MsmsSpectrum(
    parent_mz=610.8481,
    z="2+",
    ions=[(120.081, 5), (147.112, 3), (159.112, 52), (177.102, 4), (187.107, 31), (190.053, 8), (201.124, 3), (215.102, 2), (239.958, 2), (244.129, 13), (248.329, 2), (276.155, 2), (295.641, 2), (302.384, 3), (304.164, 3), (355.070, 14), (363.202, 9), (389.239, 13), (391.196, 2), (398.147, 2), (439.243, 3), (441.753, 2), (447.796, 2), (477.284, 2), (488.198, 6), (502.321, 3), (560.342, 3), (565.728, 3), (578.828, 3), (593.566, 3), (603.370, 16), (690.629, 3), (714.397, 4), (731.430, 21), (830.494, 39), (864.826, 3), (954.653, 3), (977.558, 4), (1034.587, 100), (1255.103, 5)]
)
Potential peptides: {"SVGFVQTILEK": "99%"}
Chemical formula: C56H93N13O17
Calculated mass: 1219.6812 Da
Intensity explained: 79%
Bond coverage: 9 of 10
Neutral mass: 1219.682 Da
Residues the ladder does not order: S1-V2
Peak identities:
1034.587	y9
159.112	a2
830.494	y7
187.107	b2
731.430	y6
603.370	y5
389.239	y3
244.129	b3
363.202	a4
120.081	imm(F)
977.558	y8
714.397	y6-NH3
147.112	y1
304.164	internal VGF
502.321	y4
391.196	b4
276.155	y2

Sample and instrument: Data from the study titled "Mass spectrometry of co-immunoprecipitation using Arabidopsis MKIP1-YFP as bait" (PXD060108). Material from Arabidopsis thaliana was analysed. Sample details: strain: Col-0; extract: anti-YFP co-immunoprecipitate. Protease: trypsin. The data come from Q Exactive. Peaks come from MaxQuant's processed lists, in which most multiply charged fragments are given as 1+.